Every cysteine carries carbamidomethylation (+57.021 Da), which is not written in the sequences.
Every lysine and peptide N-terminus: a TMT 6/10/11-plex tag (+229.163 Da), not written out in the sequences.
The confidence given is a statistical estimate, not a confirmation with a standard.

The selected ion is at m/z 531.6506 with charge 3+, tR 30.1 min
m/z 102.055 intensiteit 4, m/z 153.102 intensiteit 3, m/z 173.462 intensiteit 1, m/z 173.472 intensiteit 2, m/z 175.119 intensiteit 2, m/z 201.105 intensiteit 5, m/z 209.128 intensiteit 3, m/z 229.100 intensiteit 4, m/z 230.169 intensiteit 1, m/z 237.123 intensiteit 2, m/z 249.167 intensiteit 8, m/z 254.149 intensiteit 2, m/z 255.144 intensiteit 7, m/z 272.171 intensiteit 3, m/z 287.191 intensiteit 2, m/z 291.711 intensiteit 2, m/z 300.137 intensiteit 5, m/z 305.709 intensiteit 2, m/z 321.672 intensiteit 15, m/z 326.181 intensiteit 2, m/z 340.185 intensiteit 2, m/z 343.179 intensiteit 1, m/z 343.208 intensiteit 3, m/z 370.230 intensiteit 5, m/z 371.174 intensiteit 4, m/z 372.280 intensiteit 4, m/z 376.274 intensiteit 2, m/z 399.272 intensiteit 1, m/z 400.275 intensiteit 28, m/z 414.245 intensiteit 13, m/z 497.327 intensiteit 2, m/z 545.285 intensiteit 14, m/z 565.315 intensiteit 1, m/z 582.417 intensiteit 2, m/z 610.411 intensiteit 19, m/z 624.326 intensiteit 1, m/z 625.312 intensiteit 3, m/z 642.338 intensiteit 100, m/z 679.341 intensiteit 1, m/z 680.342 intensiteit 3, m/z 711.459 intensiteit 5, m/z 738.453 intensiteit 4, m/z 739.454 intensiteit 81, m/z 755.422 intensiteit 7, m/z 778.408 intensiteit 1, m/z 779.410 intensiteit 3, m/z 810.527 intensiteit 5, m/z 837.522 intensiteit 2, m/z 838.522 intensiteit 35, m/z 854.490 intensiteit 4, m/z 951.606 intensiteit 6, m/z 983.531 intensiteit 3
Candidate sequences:
1) GIPIEVLPMAAPR | 0.99
Formula: C70[13C]4H126N17[15N]O18S | Calculated monoisotopic mass: 1591.9323 Da | Mass error: -1.4 ppm | Matched intensity: 89% | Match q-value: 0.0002 | Organism: Chaetomium thermophilum | Precursor neutral mass: 1591.930 Da | Residues whose order the peaks leave open: none
Identified fragments:
y1 175.119
y2 272.171
y3 343.208
y4 414.245
y5 545.285
y6 642.338
y6^2 321.672
y7 755.422
y8 854.490
y9 983.531
b1 287.191
b2 400.275
b3 497.327
b4 610.411
b5 739.454
b6 838.522
b7 951.606
y2-NH3 255.144
y3-NH3 326.181
y6-NH3 625.312
a2 372.280
a4 582.417
a5 711.459
a6 810.527
internal-PM-CO 201.105
internal-PM 229.100
internal-PMA 300.137
internal-PIE 340.185
internal-PMAA 371.174
imm(E) 102.055
whole tag 230.169

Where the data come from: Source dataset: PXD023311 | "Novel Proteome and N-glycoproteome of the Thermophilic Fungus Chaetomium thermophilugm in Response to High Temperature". Species sampled: Thermochaetoides thermophila. Conditions of this sample: strain: CGMCC 3.17990; material: mycelium; medium: CCM medium; time: 3 days growth; temperature: 30, 50 and 55 °C mixed in one TMT set; fraction: 3. The digestion used trypsin. Which instrument and fragmentation? Q Exactive Plus and HCD.